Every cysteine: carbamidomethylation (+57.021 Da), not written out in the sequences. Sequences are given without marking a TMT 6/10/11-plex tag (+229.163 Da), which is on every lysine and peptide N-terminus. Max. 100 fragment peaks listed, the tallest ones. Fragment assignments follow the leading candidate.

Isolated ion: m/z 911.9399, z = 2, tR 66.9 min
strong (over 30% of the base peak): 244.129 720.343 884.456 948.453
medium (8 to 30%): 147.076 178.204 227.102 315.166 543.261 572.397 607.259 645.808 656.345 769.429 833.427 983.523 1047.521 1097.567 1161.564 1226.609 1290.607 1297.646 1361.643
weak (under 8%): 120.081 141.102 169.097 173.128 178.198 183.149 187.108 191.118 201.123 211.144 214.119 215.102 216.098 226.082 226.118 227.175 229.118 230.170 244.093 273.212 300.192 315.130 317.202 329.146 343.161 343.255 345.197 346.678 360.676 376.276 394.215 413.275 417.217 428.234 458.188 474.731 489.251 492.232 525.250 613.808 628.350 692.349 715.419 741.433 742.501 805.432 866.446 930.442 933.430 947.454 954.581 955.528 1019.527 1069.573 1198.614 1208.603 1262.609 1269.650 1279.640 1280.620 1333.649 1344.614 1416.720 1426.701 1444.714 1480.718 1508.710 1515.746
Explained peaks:
mz,ion
147.076,y1 +Q
244.129,y2 +P
315.166,y3 +A
345.197,b1 +D
492.232,b2 +M(+15.99)
607.259,b3 +D
720.343,b4 +L
833.427,b5 +I
948.453,b6 +D
1047.521,b7 +V
1161.564,b8 +N
1290.607,b9 +E
1361.643,b10 +A
1508.710,b11 +F
226.118,y2-H2O
227.102,y2-NH3
1198.614,y11-H2O
428.234,b2-CH4SO
543.261,b3-CH4SO
656.345,b4-CH4SO
769.429,b5-CH4SO
884.456,b6-CH4SO
930.442,b6-H2O
983.523,b7-CH4SO
1097.567,b8-CH4SO
1226.609,b9-CH4SO
1297.646,b10-CH4SO
1344.614,b10-NH3
1444.714,b11-CH4SO
1515.746,b12-CH4SO
317.202,a1
692.349,a4
805.432,a5
1019.527,a7
1262.609,a9
1333.649,a10
1480.718,a11
141.102,int. AP-CO
169.097,int. AP
187.108,int. DV-CO
201.123,int. DL-CO
214.119,int. VN
215.102,int. DV
216.098,int. NE-CO
226.082,int. NE-H2O
227.175,int. LI
229.118,int. DL
244.093,int. NE
315.130,int. NEA
329.146,int. DVN
343.161,int. VNE
458.188,int. DVNE
120.081,F immonium
230.170,intact tag
Possible identities:
* DM(+15.99)DLIDVNEAFAPQ: very strong
Monoisotopic mass: 1821.8658 Da; Error: -0.3 ppm; Share of listed intensity explained: 85%; Bonds covered: 13 of 13; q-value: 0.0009; Protein match: 3-ketoacyl-CoA thiolase, mitochondrial (Acaa2, Q8BWT1); Taxon: Mus musculus; Cleavage: one end was not made by the enzyme; Stretches of unproven order: none

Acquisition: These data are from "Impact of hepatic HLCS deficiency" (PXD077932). Sample: Mus musculus. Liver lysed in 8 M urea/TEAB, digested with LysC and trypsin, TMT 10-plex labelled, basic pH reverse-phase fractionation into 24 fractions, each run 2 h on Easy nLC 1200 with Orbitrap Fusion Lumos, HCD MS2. Sample conditions: run type: fraction series; material: liver; genotype: Hlcs floxed; time: 24 h fasted; tmt mix: eGFP-injected control and iCre-injected Hlcs liver knockout; fraction: 24. For digestion, trypsin was used. Acquired on Orbitrap Fusion Lumos with HCD.